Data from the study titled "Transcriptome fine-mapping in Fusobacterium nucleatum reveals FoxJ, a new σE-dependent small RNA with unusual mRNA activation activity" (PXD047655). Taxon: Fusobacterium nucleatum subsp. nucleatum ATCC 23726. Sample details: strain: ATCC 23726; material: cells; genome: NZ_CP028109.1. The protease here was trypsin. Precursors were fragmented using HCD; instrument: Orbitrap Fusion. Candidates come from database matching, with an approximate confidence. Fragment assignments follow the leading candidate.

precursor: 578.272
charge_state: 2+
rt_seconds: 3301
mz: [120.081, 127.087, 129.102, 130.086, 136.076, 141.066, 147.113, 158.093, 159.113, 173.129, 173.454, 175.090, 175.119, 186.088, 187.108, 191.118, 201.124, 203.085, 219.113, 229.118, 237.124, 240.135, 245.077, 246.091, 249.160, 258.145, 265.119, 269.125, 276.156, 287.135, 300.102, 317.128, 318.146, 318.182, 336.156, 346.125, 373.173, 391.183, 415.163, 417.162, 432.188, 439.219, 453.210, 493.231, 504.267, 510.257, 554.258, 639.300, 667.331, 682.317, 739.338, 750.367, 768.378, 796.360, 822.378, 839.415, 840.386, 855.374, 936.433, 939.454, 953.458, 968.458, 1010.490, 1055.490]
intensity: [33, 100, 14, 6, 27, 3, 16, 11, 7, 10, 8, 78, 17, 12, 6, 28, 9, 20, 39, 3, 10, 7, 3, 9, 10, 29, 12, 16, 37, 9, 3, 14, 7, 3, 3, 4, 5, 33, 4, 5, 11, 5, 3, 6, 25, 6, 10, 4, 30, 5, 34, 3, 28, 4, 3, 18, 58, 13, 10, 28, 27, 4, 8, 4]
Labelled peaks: 129.102 -> y_1-H2O, 130.086 -> y_1-NH3, 136.076 -> immonium Y, 147.113 -> y_1, 158.093 -> internal-NA-CO, 175.090 -> a_2, 186.088 -> internal-NA, 201.124 -> internal-LD-CO, 203.085 -> b_2, 229.118 -> internal-LD, 237.124 -> internal-TY-CO, 245.077 -> internal-DE, 246.091 -> internal-MN, 258.145 -> y_2-H2O, 265.119 -> internal-TY, 269.125 -> internal-NAT-H2O, 276.156 -> y_2, 287.135 -> internal-NAT, 300.102 -> b_3-NH3, 317.128 -> b_3, 318.146 -> internal-ATY-H2O, 336.156 -> internal-ATY, 373.173 -> y_3-H2O, 391.183 -> y_3, 493.231 -> internal-TYLD, 504.267 -> y_4, 667.331 -> y_5, 750.367 -> y_6-H2O, 768.378 -> y_6, 839.415 -> y_7, 936.433 -> y_8-NH3, 953.458 -> y_8
Leading candidate: AMNATYLDEK
Confidence: almost certain
Molecular formula: C49H78N12O18S; Monoisotopic mass: 1154.5278 Da; Backbone bonds with an ion: 8 of 9; From protein: Proline--tRNA ligase (proS, Q8RIE2); Species: Fusobacterium nucleatum; Neutral mass: 1154.529 Da; Stretches of unproven order: A1-M2
Probably mixed in: VSISEEAYEK [z=2] - 187.108 -> b_2, 439.219 -> y_3, 510.257 -> y_4, 639.300 -> y_5, 855.374 -> y_7, 968.458 -> y_8, 1055.490 -> y_9